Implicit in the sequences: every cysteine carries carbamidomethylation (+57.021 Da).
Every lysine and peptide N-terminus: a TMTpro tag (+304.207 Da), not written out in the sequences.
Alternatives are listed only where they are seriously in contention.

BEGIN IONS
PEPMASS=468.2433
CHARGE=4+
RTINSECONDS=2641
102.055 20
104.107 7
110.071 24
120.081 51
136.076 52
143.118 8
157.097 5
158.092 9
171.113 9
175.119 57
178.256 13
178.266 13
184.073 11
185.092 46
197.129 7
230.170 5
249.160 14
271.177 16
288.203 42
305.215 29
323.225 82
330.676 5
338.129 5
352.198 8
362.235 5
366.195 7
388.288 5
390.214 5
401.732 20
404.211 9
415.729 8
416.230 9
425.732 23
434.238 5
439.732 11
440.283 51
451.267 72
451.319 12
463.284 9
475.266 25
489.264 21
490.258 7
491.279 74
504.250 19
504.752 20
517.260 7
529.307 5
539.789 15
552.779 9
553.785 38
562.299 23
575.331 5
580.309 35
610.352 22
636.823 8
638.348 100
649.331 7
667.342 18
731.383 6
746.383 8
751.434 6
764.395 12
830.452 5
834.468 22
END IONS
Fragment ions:
175.12  y1
288.20  y2
451.27  y3
580.31  y4
667.34  y5
764.40  y6
830.45  b5
415.73  b5^2
489.26  b6^2
553.79  b7^2
158.09  y1-NH3
271.18  y2-NH3
434.24  y3-NH3
562.30  y4-H2O
649.33  y5-H2O
746.38  y6-H2O
636.82  b9-H2O^2
102.06  imm. E
110.07  imm. H
120.08  imm. F
136.08  imm. Y
305.22  intact tag
416.23  b5^2 M+1
Proposed peptide: VAMSHFEPSEYIR, probability 99%
Modifications: only the fixed ones | Chemical formula: C78[13C]7H129N19[15N]2O24S | Monoisotopic mass: 1868.9416 Da | Error: +1.4 ppm

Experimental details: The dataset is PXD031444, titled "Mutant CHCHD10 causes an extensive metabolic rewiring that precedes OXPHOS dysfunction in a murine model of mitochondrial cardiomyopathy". The sample is from Mus musculus. Sample details: material: heart. Digestion: trypsin. Acquired on Orbitrap Fusion Lumos with HCD.